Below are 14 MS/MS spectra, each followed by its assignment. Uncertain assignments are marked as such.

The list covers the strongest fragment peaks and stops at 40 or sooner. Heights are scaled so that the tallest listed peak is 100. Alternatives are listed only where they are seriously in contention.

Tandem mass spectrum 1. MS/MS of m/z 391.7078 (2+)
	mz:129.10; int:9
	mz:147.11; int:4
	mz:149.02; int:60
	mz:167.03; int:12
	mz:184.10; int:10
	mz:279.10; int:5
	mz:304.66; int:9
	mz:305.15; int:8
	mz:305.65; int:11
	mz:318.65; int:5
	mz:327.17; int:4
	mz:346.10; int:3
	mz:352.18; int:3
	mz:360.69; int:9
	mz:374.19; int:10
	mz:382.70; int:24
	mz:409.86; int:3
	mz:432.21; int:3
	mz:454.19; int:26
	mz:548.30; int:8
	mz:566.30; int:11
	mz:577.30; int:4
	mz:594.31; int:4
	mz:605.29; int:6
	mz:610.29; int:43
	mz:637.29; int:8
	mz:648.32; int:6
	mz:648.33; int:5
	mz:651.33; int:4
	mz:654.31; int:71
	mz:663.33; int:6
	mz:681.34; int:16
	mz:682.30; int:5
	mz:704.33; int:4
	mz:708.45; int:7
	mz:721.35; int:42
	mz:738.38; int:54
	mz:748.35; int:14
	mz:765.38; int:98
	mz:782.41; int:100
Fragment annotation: nothing assigned
Candidate peptides: unidentified

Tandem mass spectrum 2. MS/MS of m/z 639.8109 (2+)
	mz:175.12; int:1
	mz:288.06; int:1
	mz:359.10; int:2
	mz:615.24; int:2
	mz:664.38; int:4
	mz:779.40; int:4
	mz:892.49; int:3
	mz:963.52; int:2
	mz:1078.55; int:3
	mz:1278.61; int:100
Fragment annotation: 175.12 is y1+, 615.24 is b6+, 664.38 is y5+, 779.40 is y6+, 892.49 is y7+, 963.52 is y8+, 1278.61 is prec+
Candidate peptides:
- M[Oxidation]AD[Dehydrated]ALDNYVIR (0.25)

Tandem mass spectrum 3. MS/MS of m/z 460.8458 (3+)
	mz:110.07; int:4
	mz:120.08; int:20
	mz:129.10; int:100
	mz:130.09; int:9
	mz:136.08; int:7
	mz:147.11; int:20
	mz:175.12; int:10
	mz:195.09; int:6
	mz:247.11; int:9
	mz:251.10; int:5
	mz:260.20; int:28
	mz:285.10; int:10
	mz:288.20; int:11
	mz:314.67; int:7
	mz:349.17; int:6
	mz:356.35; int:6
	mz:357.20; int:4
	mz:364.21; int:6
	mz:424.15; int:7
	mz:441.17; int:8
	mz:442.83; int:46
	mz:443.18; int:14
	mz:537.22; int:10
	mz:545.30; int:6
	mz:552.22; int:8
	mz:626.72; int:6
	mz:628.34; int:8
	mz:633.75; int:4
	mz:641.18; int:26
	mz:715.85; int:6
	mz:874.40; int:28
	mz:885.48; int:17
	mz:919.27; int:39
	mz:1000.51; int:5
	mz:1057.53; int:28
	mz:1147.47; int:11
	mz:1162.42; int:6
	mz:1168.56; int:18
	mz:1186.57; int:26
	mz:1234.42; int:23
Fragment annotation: 129.10 is y1-H2O+, 130.09 is y1-NH3+, 136.08 is Imm-Y, 147.11 is y1+, 349.17 is y3+, 633.75 is y11++, 641.18 is b6+, 919.27 is b8+, 1234.42 is b11+
Candidate peptides:
- NNASTDYDLSDK plus a calcium ion in place of two protons (+37.947 Da), site not determined (0.40)

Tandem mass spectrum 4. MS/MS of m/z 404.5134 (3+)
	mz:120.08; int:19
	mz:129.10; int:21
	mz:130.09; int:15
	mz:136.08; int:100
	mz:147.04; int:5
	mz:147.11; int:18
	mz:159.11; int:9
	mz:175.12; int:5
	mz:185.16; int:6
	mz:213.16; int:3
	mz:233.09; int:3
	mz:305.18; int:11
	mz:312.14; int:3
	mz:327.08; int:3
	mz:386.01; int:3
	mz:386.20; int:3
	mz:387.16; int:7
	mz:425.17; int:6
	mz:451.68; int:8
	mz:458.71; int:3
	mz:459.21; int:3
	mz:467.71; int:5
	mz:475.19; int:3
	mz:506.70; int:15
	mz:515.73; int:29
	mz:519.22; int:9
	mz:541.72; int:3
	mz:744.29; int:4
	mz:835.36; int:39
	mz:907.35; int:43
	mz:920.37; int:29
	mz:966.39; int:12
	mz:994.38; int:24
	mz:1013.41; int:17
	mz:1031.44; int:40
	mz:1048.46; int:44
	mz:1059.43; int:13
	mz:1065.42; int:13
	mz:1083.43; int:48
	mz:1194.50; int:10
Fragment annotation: 129.10 is y1-H2O+, 130.09 is y1-NH3+, 136.08 is Imm-Y, 147.11 is y1+, 305.18 is y3+, 312.14 is y8+++, 458.71 is y8-H2O++, 459.21 is y8-H2O++ isotope, 467.71 is y8++, 515.73 is y9-H2O++, 907.35 is b7+, 966.39 is a8+, 994.38 is b8+, 1031.44 is y9-NH3+, 1048.46 is y9+, 1065.42 is b9+
Candidate peptides:
- YNYLSLDSAK + a calcium ion in place of two protons (+37.947 Da) (site open) (0.80)

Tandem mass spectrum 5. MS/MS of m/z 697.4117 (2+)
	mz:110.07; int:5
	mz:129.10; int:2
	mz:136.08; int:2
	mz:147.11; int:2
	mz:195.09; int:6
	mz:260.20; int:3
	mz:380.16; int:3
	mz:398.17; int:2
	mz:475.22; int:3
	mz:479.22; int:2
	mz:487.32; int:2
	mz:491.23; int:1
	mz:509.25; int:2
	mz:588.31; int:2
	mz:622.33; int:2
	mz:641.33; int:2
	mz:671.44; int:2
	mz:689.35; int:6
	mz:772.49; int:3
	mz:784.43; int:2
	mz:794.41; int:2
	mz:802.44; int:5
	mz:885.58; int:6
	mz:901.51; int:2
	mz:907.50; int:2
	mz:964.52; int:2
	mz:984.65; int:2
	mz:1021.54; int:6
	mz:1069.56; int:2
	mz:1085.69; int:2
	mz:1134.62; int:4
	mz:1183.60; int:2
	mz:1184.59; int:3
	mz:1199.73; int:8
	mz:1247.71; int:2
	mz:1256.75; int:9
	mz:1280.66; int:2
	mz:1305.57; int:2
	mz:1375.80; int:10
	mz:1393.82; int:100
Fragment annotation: 110.07 is Imm-H, 129.10 is y1-H2O+, 147.11 is y1+, 260.20 is y2+, 1021.54 is b9+, 1134.62 is b10+, 1247.71 is b11+, 1256.75 is y11+, 1393.82 is prec+
Candidate peptides:
- HESRIVIGELLK (0.25)
- [Carbamidomethyl]-HLQETKLQLVK (0.25)
- H[Carbamidomethyl]LQETKLQLVK (0.05)
- [Carbamidomethyl]-HLQETKLQVLK (0.05)

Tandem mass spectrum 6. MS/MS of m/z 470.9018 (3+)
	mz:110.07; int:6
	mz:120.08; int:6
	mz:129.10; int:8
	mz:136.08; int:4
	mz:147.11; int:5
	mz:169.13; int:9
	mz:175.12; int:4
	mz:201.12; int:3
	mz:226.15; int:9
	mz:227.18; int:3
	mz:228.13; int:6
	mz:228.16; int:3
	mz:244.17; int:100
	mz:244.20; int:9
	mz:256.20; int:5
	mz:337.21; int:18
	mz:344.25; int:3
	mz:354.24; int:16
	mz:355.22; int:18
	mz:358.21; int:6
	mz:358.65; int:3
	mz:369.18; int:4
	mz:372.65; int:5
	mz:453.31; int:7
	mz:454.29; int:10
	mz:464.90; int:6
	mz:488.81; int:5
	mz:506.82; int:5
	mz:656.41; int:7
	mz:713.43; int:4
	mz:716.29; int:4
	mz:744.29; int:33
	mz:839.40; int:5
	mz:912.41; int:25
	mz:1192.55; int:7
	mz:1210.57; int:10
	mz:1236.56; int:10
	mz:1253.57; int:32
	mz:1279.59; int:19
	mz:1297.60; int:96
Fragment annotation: nothing assigned
Candidate peptides: unknown

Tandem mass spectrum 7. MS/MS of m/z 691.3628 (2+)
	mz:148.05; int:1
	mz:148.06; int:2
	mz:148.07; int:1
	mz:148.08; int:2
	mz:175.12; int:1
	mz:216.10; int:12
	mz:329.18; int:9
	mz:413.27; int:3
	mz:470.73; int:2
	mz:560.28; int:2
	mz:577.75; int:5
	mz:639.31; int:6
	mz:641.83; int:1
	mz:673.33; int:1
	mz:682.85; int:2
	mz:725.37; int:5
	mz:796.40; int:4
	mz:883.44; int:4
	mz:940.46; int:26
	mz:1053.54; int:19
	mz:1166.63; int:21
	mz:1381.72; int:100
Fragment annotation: 175.12 is y1+, 216.10 is b2+, 329.18 is b3+, 470.73 is y8++, 682.85 is prec-NH3++, 725.37 is y5+, 796.40 is y6+, 883.44 is y7+, 940.46 is y8+, 1053.54 is y9+, 1166.63 is y10+, 1381.72 is prec+
Candidate peptides:
- SQLLGSAH[Carbamidomethyl]EVQR (0.55)
- SQLLGSAHE[Carbamidomethyl]VQR (0.20)
The site of the modification is ambiguous.

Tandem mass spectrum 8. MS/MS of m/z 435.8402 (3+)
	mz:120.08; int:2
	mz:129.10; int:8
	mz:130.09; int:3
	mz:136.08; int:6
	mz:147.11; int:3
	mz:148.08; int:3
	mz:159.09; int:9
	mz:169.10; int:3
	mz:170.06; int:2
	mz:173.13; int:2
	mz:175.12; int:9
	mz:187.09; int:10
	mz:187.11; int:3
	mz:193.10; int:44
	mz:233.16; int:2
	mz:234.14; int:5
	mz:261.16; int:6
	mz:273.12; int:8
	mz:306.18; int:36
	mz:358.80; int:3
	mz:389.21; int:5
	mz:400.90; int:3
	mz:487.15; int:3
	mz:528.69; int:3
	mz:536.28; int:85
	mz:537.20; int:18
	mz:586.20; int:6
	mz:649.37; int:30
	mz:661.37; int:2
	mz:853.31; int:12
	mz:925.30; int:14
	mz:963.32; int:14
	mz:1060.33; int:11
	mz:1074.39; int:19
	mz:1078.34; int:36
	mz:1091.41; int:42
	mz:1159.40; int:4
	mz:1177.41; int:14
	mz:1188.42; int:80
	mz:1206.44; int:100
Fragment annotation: 120.08 is Imm-F, 129.10 is y1-H2O+, 130.09 is y1-NH3+, 147.11 is y1+, 159.09 is Imm-W, 187.11 is a2+, 234.14 is y2+, 537.20 is y8-H2O++, 925.30 is b7+, 1074.39 is y8-NH3+, 1091.41 is y8+, 1159.40 is b9+, 1188.42 is y9-H2O+, 1206.44 is y9+
Candidate peptides:
- VDWQENDFSK with a calcium ion in place of two protons (+37.947 Da); the site is not settled (0.85)

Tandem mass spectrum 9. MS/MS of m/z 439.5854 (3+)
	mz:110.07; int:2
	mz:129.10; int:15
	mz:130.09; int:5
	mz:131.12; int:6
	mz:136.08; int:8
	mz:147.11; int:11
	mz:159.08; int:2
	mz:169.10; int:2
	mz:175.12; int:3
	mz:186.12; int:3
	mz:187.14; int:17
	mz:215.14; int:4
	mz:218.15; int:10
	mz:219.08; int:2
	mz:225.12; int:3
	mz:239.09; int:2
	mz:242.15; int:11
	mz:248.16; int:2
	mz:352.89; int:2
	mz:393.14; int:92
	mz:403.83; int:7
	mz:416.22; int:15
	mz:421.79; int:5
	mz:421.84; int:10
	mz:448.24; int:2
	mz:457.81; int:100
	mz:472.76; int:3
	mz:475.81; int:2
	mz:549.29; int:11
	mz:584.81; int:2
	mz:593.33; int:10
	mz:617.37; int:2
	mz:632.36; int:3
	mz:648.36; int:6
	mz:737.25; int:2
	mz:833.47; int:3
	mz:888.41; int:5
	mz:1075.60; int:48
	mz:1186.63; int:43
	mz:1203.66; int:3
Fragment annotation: 129.10 is y1-H2O+, 130.09 is y1-NH3+, 147.11 is y1+, 218.15 is y2+, 225.12 is b2-NH3+, 242.15 is b2+, 448.24 is y4+, 472.76 is y8-H2O++, 549.29 is y5+, 593.33 is y10-H2O++, 648.36 is y6+, 833.47 is y7+, 1075.60 is y9+, 1186.63 is y10-NH3+, 1203.66 is y10+
Candidate peptides:
- LQLEK[Carbamidomethyl]VTTEAK (0.70)

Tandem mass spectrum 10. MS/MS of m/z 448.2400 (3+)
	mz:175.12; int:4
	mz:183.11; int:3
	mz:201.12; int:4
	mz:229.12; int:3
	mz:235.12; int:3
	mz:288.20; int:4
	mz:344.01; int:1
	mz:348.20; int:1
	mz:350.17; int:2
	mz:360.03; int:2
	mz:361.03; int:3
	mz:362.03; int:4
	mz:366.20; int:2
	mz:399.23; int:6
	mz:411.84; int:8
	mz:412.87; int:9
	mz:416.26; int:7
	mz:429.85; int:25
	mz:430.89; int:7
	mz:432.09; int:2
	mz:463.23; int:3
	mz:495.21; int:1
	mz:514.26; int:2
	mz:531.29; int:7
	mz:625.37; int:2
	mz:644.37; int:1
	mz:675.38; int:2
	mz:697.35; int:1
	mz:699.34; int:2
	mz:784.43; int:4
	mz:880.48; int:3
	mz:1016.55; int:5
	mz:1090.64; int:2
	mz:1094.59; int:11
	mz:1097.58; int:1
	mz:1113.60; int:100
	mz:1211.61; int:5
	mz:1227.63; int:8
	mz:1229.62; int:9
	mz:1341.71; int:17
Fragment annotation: nothing assigned
Candidate peptides: no peptide assigned

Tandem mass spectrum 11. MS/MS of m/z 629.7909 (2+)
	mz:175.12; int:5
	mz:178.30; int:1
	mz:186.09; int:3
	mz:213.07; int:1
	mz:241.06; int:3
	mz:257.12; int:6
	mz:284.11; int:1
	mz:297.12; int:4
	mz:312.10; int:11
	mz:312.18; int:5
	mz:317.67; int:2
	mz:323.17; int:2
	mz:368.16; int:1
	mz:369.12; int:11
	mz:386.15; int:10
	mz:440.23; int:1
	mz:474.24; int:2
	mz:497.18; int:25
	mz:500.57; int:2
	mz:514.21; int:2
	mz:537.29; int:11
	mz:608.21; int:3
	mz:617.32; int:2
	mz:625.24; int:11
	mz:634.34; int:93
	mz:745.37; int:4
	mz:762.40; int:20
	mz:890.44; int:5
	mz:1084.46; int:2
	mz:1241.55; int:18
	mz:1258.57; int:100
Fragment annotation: 175.12 is y1+, 186.09 is int GQ, 213.07 is a2+, 241.06 is b2+, 257.12 is int QQ, 284.11 is a3+, 312.10 is b3+, 312.18 is y2+, 317.67 is y5++, 323.17 is int QPP, 369.12 is b4+, 440.23 is y3+, 474.24 is y8++, 497.18 is b5+, 537.29 is y4+, 608.21 is b6-NH3+, 617.32 is y5-NH3+, 625.24 is b6+, 634.34 is y5+, 745.37 is y6-NH3+, 762.40 is y6+, 1084.46 is b10+, 1258.57 is prec+
Candidate peptides:
- C[Pyro-carbamidomethyl]PAGQQPPQHR (0.75)

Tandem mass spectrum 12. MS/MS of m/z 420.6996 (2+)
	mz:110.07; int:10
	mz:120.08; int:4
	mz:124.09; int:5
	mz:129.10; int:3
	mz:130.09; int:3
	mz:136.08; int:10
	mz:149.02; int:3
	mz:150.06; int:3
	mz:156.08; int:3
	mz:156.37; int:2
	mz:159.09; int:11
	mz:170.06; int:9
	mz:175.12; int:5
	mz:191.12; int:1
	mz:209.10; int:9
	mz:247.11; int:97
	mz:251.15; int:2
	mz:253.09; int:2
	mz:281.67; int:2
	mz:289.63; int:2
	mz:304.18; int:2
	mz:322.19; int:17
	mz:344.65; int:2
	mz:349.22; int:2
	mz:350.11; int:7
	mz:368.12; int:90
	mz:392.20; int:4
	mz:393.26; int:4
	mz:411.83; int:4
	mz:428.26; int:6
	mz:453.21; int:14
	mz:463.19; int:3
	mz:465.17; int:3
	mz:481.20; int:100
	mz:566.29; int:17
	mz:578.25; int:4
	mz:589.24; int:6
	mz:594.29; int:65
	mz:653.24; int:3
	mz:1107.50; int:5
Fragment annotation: 110.07 is Imm-H, 150.06 is y1+, 247.11 is y2+, 251.15 is int HL, 253.09 is int DH, 350.11 is b3-H2O+, 368.12 is b3+, 453.21 is a4+, 463.19 is b4-H2O+, 481.20 is b4+, 566.29 is a5+, 594.29 is b5+
Candidate peptides:
- DDHLLPM (0.90)
Mods: none | Theoretical neutral mass: 839.3847 Da | Stretches of unproven order: D1-H3

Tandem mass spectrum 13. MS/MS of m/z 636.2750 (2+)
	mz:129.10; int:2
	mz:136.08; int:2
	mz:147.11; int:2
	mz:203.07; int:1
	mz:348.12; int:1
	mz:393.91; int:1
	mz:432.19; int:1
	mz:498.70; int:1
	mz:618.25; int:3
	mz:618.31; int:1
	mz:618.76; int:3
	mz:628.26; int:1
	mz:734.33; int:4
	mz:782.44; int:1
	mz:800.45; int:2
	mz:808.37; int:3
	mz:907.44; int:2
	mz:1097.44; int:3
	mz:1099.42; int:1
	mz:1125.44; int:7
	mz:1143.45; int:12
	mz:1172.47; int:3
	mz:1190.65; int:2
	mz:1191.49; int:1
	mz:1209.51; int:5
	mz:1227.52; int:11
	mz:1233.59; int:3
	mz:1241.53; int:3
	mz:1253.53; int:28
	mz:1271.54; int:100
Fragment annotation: 129.10 is a2+, 147.11 is y1+, 618.31 is y5+, 1097.44 is y10-H2O+, 1125.44 is b11+, 1172.47 is y11+, 1271.54 is prec+
Candidate peptides:
- VGGTSDVEVNEK with a calcium ion in place of two protons (+37.947 Da); the site is not settled (0.40)

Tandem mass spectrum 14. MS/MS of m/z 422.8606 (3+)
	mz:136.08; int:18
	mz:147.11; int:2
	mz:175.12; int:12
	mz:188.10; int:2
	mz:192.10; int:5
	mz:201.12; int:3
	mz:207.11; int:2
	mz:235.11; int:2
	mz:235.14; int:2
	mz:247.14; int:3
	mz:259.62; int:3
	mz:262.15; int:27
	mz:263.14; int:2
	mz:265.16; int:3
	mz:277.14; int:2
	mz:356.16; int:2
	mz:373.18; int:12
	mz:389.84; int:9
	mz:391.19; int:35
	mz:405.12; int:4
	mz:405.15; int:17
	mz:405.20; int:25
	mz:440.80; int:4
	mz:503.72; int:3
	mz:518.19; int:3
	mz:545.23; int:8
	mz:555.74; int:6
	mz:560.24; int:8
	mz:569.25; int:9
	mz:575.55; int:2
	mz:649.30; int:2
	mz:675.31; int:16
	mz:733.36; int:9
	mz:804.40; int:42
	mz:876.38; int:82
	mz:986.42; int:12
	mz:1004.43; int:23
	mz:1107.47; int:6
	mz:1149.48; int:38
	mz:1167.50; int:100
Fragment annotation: 136.08 is Imm-Y, 175.12 is y1+, 201.12 is int SL, 235.14 is a2+, 262.15 is y2+, 263.14 is b2+, 373.18 is y3-H2O+, 389.84 is y9+++, 391.19 is y3+, 876.38 is b7+, 986.42 is y8-H2O+, 1004.43 is y8+, 1149.48 is y9-H2O+, 1167.50 is y9+
Candidate peptides:
- VYSLFLDESR and a calcium ion in place of two protons (+37.947 Da), position not fixed by the fragments (0.90)

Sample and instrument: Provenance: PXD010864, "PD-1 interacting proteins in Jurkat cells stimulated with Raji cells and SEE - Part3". The sample comes from Homo sapiens. Enzymatic digestion was performed using trypsin. For these measurements the instrument was Orbitrap Fusion Lumos. The peak lists were processed by MaxQuant, which moves fragments of known charge to their 1+ m/z.